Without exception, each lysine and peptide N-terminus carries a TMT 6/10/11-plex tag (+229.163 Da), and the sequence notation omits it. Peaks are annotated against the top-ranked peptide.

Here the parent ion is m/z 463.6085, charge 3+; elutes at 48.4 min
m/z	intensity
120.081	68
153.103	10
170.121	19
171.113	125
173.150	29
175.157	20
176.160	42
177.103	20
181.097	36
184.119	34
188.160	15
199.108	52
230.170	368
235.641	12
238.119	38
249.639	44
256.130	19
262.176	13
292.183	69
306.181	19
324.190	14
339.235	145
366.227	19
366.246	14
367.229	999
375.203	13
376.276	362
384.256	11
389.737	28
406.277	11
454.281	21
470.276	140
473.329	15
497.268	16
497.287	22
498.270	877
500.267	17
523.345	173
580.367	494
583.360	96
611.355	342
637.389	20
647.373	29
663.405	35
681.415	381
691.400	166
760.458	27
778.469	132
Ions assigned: immonium F = 120.08 | internal-PT-CO = 171.11 | internal-PT-H2O = 181.10 | b1++ = 184.12 | internal-PT = 199.11 | whole tag = 230.17 | internal-PTG-H2O = 238.12 | b2++ = 249.64 | internal-PTG = 256.13 | y2++ = 262.18 | b3++ = 306.18 | a1 = 339.24 | b1 = 367.23 | y1 = 376.28 | y5++ = 389.74 | a2 = 470.28 | b2 = 498.27 | y2 = 523.35 | y3 = 580.37 | a3 = 583.36 | b3 = 611.36 | y4-H2O = 663.41 | y4 = 681.42 | y5-H2O = 760.46 | y5 = 778.47
Interpretation: HMLPTGFK
Confidence: secure
Next best: none in contention
Formula: C59[13C]8H107N13[15N]2O14S
Theoretical neutral mass: 1387.8052 Da
Precursor error: -1.1 ppm
Matched intensity: 89%
Bonds covered: 7 of 7
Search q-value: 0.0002
Order not shown by the fragments: none

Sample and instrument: This one is from Drosophila melanogaster. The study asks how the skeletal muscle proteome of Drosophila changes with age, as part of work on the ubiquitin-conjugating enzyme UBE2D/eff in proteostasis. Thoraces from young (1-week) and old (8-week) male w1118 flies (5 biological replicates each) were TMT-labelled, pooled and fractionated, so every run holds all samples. Conditions of this sample: run type: fraction series; strain: w1118; material: thorax (skeletal muscle), male; mixed conditions: age 1 week and 8 weeks; fraction: 11. Protein digestion was performed with trypsin. Instrument and fragmentation method: Orbitrap Fusion, HCD.